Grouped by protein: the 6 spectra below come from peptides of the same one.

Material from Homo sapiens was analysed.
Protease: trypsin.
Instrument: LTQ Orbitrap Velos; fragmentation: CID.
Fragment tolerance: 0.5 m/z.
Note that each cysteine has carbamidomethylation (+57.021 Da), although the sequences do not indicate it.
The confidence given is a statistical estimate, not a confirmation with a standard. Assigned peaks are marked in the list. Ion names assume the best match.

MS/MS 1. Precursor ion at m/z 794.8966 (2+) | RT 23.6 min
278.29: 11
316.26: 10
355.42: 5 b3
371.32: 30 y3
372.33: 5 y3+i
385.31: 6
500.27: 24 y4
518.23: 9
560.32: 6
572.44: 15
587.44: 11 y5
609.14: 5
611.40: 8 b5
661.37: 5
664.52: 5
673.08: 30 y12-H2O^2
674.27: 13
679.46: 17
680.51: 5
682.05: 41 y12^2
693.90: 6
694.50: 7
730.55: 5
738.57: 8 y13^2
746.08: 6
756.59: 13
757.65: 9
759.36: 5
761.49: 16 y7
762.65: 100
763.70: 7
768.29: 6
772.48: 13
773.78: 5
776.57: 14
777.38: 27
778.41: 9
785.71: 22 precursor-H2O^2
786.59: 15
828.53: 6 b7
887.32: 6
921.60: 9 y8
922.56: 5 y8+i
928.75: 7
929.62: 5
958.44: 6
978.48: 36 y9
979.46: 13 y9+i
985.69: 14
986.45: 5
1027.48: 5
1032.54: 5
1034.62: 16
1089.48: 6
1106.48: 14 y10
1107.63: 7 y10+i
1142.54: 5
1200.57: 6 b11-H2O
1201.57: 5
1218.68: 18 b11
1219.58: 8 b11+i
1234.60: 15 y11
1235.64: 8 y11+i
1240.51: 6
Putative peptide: IIQQQGCSSSEPVR (0.99)

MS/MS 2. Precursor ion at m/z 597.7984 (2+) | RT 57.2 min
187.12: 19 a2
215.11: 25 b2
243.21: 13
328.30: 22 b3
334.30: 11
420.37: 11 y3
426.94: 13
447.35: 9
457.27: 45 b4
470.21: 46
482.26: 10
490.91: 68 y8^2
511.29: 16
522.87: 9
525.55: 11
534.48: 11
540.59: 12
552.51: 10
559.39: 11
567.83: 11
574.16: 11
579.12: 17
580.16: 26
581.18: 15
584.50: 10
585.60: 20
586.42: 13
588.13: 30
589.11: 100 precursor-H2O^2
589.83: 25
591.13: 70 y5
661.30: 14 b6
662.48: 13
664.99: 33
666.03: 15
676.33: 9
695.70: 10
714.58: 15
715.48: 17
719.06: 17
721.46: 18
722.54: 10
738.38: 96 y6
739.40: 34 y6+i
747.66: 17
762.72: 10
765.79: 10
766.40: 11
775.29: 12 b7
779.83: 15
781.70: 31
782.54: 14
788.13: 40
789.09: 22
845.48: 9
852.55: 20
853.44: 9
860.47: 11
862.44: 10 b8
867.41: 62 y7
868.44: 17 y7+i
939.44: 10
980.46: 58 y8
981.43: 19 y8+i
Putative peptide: DVLEFGNSWK (0.99)

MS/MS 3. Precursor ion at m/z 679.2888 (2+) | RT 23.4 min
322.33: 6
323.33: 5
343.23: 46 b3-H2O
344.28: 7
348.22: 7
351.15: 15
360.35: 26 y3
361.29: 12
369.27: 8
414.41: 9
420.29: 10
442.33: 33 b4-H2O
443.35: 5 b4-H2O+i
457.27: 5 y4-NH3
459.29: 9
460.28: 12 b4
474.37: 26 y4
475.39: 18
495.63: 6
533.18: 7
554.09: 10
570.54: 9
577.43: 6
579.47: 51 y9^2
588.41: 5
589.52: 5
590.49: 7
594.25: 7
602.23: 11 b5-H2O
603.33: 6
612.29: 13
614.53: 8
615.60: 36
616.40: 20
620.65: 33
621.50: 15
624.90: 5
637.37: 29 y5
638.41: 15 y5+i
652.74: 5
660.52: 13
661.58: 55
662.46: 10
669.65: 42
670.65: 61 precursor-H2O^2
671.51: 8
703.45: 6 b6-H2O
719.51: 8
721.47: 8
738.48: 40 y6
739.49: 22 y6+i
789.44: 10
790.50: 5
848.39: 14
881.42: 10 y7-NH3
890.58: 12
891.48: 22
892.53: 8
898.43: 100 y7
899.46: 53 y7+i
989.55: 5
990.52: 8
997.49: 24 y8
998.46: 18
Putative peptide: EACVCTYNGQR (0.99)

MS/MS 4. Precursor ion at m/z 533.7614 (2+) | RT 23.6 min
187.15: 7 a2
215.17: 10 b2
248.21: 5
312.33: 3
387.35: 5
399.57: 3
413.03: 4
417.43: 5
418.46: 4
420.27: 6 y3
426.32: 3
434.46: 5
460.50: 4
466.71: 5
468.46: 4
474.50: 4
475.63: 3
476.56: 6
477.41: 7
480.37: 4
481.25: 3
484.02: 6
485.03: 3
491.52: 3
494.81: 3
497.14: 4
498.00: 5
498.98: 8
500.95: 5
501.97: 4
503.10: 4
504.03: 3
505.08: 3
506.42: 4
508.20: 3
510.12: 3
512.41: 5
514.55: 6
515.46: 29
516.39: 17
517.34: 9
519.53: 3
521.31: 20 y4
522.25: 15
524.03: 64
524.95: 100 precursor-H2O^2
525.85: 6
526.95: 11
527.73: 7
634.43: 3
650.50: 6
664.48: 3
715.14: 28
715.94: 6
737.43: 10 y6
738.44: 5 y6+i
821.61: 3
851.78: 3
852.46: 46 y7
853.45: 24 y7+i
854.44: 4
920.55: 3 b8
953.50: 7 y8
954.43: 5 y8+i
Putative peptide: LTDSETCLK (0.99)

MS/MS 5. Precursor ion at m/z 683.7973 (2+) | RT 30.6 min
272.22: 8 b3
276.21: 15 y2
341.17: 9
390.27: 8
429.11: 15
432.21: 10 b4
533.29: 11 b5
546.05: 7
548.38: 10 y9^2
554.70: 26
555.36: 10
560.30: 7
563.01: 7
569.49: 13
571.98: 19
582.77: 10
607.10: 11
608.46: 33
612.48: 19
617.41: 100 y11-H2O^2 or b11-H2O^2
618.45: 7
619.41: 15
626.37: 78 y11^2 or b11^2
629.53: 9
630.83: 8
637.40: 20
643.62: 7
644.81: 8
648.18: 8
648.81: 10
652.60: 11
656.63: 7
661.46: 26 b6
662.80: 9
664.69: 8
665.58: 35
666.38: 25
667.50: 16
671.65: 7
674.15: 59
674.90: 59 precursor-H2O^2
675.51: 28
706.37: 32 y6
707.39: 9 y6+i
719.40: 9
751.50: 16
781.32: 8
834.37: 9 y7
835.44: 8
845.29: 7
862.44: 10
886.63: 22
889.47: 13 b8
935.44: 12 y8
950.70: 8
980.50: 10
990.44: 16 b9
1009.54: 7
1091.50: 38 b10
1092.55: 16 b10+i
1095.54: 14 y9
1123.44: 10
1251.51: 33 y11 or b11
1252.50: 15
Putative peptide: DGVCTKPMTTCP (0.98)

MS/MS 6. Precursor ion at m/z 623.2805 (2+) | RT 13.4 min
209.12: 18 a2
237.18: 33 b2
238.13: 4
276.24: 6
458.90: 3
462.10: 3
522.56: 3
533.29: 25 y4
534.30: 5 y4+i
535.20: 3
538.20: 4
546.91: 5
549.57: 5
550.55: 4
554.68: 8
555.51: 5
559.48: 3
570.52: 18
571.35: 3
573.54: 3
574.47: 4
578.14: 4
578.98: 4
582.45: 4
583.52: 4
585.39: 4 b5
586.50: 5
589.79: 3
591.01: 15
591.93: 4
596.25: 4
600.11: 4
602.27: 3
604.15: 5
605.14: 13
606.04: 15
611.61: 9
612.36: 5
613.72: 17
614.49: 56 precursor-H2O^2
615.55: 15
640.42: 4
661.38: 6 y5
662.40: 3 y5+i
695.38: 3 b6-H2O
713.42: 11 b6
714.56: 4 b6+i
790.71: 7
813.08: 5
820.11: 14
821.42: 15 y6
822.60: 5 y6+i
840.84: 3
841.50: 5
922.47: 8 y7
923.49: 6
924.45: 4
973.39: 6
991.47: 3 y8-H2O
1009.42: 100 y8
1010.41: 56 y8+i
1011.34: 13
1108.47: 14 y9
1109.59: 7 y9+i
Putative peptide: HVSTCQPTCR (0.99)

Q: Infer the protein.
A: Mucin-5AC (MUC5AC, P98088).